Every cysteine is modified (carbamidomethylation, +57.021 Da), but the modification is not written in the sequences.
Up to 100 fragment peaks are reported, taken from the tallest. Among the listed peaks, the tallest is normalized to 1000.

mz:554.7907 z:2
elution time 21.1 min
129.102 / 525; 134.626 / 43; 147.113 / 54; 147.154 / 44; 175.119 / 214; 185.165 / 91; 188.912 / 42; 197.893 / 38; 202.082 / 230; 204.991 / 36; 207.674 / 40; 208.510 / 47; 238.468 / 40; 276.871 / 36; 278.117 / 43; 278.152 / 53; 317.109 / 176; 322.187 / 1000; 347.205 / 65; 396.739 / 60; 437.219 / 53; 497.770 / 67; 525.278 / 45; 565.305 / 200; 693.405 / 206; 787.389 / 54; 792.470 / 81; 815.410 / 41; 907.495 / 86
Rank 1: NSDVKKDFR [99%]
Molecular formula: C47H77N15O16 | Explained intensity: 67% | Backbone bonds with an ion: 8 of 8 | Source protein: Agrin (AGRN, O00468) | Protein's organism: Homo sapiens | Measured neutral mass: 1107.567 Da | Order taken from the database: none
Peaks accounted for: y2 (322.187); b2 (202.082); y1 (175.119); y5 (693.405); y4 (565.305); b3 (317.109); y7 (907.495); y6 (792.470); y8++ (497.770); y5++ (347.205); y6++ (396.739); b7 (787.389); y3 (437.219)

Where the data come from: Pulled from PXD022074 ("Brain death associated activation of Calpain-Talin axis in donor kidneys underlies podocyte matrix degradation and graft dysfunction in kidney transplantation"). The specimen is from Homo sapiens. Sample details: run type: fraction series; material: kidney cortex biopsy, pooled; fraction: gel slice 04. The protease used was trypsin. The peptides were measured on Q Exactive HF.